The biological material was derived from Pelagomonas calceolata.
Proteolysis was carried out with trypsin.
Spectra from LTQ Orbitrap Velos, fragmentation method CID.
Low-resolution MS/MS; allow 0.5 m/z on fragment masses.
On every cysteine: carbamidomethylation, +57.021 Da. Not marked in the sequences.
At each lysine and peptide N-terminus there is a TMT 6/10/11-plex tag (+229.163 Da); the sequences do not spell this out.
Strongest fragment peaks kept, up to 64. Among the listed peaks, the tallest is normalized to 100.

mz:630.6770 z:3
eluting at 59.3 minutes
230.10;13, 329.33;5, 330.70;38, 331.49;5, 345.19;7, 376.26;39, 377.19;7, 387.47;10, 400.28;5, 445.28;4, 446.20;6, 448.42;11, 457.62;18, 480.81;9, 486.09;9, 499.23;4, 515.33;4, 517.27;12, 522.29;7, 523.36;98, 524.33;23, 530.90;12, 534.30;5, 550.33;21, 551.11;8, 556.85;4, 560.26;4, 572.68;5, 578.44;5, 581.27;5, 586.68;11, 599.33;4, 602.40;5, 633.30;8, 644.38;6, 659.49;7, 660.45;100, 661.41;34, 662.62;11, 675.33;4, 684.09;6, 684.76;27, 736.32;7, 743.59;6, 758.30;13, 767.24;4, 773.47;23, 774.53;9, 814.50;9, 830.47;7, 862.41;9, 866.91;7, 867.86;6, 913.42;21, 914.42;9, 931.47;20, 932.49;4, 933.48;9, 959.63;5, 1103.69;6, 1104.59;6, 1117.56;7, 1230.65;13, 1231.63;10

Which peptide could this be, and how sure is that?
DTADPTTWIHFK - confident, 99%

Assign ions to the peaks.
376.26 (y1+) | 523.36 (y2+) | 660.45 (y3+) | 330.70 (y3++) | 773.47 (y4+) | 387.47 (y4++) | 959.63 (y5+) | 530.90 (y6++) | 581.27 (y7++) | 345.19 (b1+) | 446.20 (b2+) | 517.27 (b3+) | 830.47 (b6+) | 931.47 (b7+) | 1117.56 (b8+) | 1230.65 (b9+) | 684.76 (b10++) | 758.30 (b11++) | 499.23 (b3-H2O+) | 913.42 (b7-H2O+) | 550.33 (b8-H2O++) | 675.33 (b10-H2O++) | 377.19 (y1+ 13C) | 524.33 (y2+ 13C) | 661.41 (y3+ 13C) | 774.53 (y4+ 13C) | 914.42 (b7-H2O+ 13C) | 932.49 (b7+ 13C) | 1231.63 (b9+ 13C)

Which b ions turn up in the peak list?
b1, b2, b3, b6, b7, b8, b9, b10 and b11.

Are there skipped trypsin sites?
Zero.

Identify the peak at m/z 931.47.
The ion b7+ accounts for m/z 931.47: the first 7 residues (DTADPTT), charge 1+.